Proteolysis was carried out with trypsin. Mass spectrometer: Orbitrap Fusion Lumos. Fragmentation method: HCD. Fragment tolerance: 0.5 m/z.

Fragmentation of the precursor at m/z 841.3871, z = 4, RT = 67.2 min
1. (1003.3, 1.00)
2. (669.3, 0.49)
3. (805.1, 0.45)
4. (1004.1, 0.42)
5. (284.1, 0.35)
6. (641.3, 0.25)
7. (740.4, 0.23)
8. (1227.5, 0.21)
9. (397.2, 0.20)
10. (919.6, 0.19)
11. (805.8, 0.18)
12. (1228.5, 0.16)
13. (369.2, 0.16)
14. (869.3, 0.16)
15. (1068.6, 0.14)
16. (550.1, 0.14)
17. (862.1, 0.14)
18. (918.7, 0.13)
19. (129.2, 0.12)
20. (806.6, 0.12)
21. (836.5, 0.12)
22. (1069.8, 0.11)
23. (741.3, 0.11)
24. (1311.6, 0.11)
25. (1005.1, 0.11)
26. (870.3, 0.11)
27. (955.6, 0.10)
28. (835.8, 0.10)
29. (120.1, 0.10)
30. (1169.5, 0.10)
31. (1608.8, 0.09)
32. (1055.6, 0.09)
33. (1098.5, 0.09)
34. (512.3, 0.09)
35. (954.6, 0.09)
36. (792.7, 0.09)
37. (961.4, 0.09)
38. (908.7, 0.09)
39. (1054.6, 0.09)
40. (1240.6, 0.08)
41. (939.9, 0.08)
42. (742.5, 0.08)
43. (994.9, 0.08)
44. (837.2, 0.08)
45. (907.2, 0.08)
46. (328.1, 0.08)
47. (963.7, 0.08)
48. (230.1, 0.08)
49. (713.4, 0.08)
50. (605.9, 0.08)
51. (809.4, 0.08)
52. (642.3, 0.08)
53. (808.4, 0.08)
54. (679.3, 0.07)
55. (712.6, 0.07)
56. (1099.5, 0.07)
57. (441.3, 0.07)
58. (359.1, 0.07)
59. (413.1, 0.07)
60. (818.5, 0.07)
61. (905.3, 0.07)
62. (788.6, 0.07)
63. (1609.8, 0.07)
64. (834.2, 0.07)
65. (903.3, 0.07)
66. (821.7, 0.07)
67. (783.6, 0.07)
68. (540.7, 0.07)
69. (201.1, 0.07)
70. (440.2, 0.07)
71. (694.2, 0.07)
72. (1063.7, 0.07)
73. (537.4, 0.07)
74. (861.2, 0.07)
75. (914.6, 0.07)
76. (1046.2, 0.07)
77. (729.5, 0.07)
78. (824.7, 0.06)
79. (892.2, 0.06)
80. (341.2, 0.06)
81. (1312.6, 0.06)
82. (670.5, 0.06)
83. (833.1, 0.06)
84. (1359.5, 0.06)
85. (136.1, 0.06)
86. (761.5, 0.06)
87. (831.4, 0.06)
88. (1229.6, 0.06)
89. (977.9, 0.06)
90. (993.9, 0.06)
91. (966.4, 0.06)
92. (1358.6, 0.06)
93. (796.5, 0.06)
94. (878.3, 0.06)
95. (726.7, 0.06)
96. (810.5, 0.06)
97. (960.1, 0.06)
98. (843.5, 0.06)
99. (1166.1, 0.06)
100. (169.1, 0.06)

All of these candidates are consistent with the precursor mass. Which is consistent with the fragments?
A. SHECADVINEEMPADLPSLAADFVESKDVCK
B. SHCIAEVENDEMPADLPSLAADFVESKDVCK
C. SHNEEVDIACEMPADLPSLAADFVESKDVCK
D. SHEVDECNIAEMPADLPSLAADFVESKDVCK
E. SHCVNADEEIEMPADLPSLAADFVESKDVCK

B. Looking at matched b and y ions, we get 28 for A, 30 for B, 25 for C, 27 for D and 28 for E.

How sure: secure
Fragment annotation: 120.1 [imm. F], 129.2 [y1-H2O], 328.1 [b3], 441.3 [b4], 512.3 [b5], 550.1 [b10^2], 641.3 [b6], 642.3 [b6 iso1], 669.3 [y19^3], 679.3 [y6], 740.4 [b7], 741.3 [b7 iso1], 805.1 [y15^2], 808.4 [y7], 837.2 [precursor-H2O^4], 869.3 [b8], 870.3 [b8 iso1], 954.6 [y18^2], 966.4 [b9-NH3], 1003.3 [y19^2], 1054.6 [y9], 1068.6 [y20^2], 1098.5 [b10], 1099.5 [b10 iso1], 1169.5 [y10], 1227.5 [b11], 1240.6 [y11], 1311.6 [y12], 1312.6 [y12 iso1], 1358.6 [b12], 1359.5 [b12 iso1], 1608.8 [y15], 1609.8 [y15 iso1]